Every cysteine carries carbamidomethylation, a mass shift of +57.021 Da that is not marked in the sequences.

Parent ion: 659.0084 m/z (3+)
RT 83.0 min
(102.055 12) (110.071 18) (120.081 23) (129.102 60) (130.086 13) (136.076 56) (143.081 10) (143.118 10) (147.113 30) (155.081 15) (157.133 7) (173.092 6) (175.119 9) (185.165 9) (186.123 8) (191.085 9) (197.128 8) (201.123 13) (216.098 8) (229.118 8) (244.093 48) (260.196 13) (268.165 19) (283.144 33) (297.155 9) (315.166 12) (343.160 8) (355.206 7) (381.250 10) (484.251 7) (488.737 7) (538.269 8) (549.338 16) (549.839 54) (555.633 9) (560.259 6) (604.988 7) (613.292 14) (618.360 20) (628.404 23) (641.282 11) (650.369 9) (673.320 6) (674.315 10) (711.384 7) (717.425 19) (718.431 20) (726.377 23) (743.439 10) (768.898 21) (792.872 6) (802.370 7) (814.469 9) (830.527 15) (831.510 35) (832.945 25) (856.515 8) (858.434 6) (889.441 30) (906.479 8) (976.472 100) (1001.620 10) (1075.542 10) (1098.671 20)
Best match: YFKDIEADHLDPASLLK (prob. 0.99)
Mods: none; Theoretical neutral mass: 1974.0098 Da; Precursor error: -3.3 ppm; Explained intensity: 35%; Backbone bonds with an ion: 8 of 16; Precursor neutral mass: 1974.003 Da; Stretches of unproven order: I5-H9, L10-D11, P12-L15
Identified fragments:
- y1, 147.113
- y2, 260.196
- y6, 628.404
- y8, 856.515
- y13²⁺, 711.384
- y14²⁺, 768.898
- y15²⁺, 832.945
- y15³⁺, 555.633
- y16²⁺, 906.479
- b9²⁺, 560.259
- b11²⁺, 674.315
- y1-H2O, 129.102
- y1-NH3, 130.086
- b14-H2O²⁺, 792.872
- a2, 283.144
- Imm-E, 102.055
- Imm-H, 110.071
- Imm-F, 120.081
- Imm-Y, 136.076

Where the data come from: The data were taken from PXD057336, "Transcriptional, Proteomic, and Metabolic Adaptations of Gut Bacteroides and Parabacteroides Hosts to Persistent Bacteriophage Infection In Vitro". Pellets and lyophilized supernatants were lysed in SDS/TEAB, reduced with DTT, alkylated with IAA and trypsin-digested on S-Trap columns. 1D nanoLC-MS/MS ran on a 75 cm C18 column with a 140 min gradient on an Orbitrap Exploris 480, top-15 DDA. The proteins had been digested by trypsin. Recorded with HCD fragmentation (instrument: Orbitrap Exploris 480).